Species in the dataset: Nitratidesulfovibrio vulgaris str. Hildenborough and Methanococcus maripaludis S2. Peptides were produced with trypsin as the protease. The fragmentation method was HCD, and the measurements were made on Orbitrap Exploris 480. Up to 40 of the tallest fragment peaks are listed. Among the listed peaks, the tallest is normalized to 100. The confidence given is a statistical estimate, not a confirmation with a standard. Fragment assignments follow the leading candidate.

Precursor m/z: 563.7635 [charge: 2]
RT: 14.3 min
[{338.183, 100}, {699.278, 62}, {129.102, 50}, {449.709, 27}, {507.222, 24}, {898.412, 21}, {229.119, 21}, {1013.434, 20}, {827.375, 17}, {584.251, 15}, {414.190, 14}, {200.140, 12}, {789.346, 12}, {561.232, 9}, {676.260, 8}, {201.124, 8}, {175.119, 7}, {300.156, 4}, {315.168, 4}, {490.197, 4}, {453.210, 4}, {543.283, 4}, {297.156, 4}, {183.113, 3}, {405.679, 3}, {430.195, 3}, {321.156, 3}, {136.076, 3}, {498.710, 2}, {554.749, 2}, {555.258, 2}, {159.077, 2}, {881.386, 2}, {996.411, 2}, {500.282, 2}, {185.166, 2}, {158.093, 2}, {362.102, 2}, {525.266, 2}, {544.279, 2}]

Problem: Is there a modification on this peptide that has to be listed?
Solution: The answer is no.

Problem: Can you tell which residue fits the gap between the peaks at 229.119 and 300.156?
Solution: Measured gap 71.037 versus residue mass 71.037: a match to alanine (A).

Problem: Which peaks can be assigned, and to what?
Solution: y1 = 175.119; y2 = 338.183; y3 = 453.210; y4 = 584.251; y5 = 699.278; y6 = 827.375; y6^2+ = 414.190; y7 = 898.412; y7^2+ = 449.709; y8 = 1013.434; y8^2+ = 507.222; b2 = 229.119; b3 = 300.156; b5 = 543.283; b7 = 789.346; y1-NH3 = 158.093; y2-NH3 = 321.156; y6-NH3^2+ = 405.679; y7-NH3 = 881.386; y8-NH3 = 996.411; y8-NH3^2+ = 498.710; b5-H2O = 525.266; a2 = 201.124; AK internal = 200.140; DAK internal = 315.168; DMD internal = 362.102; DAKD internal = 430.195; KDMD internal = 490.197; Imm-Y = 136.076

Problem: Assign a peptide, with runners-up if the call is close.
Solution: IDAKDMDYR - 99%

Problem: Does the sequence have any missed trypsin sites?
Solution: The count is 1, after K4.